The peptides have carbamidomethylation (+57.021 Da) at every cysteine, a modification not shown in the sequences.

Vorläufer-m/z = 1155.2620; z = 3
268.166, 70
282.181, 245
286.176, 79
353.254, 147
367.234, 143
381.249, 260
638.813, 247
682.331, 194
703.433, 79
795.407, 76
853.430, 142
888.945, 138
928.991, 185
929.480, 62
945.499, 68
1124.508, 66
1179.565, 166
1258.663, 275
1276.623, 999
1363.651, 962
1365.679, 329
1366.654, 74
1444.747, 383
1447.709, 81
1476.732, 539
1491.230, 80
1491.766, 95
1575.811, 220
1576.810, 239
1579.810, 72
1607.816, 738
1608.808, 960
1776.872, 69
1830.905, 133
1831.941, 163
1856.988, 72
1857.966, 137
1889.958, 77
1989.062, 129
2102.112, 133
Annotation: 703.433 = y6, 1179.565 = y10, 1276.623 = y11 +P, 638.813 = y11^2+, 1363.651 = y12 +S, 682.331 = y12^2+, 1476.732 = y13 +I, 1575.811 = y14 +V, 1856.988 = y17 +PAL, 928.991 = y17^2+, 286.176 = b3 +VVS, 1258.663 = b12, 1444.747 = b13 +W, 1607.816 = b14 +Y, 268.166 = b3-18, 367.234 = b4-18, 795.407 = b14-18^2+, 1579.810 = a14, 282.181 = internal-PAL, 381.249 = internal-PALV, 1576.810 = y14 isotope, 1608.808 = b14 isotope
First choice: VVSVVSATERTEWYPALVISPSCNDDITVKK
Match confidence: 90%
Also possible: nothing close
Theoretical neutral mass: 3462.7705 Da; Precursor mass error: -1.8 ppm; Organism: Homo sapiens; Residues the ladder does not order: V1-S3, V4-E12, P15-L17, S22-D25, D26-K31

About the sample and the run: The sample was taken from Homo sapiens. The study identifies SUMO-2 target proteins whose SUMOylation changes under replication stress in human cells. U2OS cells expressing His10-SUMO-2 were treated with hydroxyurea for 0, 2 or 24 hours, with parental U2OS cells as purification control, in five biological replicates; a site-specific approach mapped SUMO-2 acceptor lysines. Experimental condition: strain: U2OS; treatment: untreated; time: 0 h; extract: His10-SUMO-2 conjugate purification (denaturing). Digestion was done with trypsin. Fragmentation was done with HCD.